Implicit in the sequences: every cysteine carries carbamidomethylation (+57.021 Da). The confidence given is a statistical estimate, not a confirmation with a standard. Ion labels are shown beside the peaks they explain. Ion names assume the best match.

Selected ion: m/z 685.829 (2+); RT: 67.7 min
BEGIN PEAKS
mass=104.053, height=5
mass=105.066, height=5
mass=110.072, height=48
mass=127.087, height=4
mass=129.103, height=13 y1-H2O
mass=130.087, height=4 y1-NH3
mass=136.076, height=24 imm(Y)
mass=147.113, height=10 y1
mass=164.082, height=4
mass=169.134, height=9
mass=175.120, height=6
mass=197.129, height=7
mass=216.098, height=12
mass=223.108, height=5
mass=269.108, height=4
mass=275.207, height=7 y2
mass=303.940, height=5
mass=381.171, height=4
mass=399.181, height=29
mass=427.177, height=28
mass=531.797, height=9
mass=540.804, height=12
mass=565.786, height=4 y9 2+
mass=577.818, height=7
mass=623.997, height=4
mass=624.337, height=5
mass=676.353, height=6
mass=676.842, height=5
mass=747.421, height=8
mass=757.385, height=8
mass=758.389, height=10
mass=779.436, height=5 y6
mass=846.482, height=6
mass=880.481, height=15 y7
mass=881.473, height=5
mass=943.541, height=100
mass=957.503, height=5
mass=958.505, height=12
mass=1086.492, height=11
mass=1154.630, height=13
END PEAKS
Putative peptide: (pyro)-QESYTEDFIKK 0.90
Molecular formula: C62H91N13O22
Monoisotopic mass: 1369.6402 Da
Species: Mus musculus
Precursor neutral mass: 1369.643 Da

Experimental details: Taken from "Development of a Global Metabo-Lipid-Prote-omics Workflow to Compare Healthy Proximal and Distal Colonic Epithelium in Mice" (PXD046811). The specimen is from Mus musculus. The sample: genotype: wild type; health: healthy. Proteins were cut into peptides with trypsin. The spectra come from Q Exactive HF-X, and fragmentation was by HCD.